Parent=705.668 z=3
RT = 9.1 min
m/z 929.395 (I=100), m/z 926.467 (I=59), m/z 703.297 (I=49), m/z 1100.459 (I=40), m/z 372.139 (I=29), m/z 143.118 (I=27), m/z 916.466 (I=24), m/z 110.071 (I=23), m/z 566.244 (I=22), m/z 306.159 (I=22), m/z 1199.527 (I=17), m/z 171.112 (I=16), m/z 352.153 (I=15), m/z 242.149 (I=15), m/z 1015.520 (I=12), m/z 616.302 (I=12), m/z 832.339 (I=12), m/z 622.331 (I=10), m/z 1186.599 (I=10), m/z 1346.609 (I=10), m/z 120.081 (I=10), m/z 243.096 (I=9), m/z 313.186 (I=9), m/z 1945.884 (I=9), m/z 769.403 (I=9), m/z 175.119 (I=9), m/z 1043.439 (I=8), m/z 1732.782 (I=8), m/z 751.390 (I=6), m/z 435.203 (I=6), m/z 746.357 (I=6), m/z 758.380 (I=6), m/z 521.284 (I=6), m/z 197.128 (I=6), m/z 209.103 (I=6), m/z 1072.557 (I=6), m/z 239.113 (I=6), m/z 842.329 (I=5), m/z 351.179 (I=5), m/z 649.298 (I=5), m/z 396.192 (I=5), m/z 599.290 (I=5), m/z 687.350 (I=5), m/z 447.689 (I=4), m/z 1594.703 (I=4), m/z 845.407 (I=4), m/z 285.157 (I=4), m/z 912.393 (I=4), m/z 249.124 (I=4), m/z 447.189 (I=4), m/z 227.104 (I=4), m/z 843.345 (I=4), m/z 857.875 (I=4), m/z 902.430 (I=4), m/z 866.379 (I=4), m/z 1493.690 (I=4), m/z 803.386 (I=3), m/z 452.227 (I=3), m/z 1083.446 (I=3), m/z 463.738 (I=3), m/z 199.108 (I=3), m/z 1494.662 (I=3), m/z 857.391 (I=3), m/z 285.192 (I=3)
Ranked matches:
1) AVAAAHTFFVGNPEHMEMR | confident, 99%
Modifications: none
Calculated monoisotopic mass: 2113.9826 Da
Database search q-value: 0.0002
Neutral mass: 2113.982 Da
Fragment assignments: 175.119: y1+, 306.159: y2+, 435.203: y3+, 566.244: y4+, 703.297: y5+, 352.153: y5++, 832.339: y6+, 929.395: y7+, 1043.439: y8+, 1100.459: y9+, 1199.527: y10+, 1346.609: y11+, 1594.703: y13+, 866.379: y14++, 171.112: b2+, 242.149: b3+, 313.186: b4+, 521.284: b6+, 622.331: b7+, 769.403: b8+, 916.466: b9+, 1015.520: b10+, 1072.557: b11+, 1186.599: b12+, 209.103: y3-H2O++, 1083.446: y9-NH3+, 857.391: y14-H2O++, 857.875: y14-NH3++, 751.390: b8-H2O+, 143.118: a2+, 285.192: a4+, 199.108: PE-CO internal, 227.104: PE internal, 239.113: HT internal, 249.124: TF internal, 351.179: AAAH internal, 396.192: TFF internal, 110.071: H immonium, 120.081: F immonium

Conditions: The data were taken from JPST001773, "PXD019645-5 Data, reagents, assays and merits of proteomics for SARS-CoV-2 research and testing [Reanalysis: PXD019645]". Cleavage enzyme: trypsin. Source instrument: Orbitrap Fusion Lumos.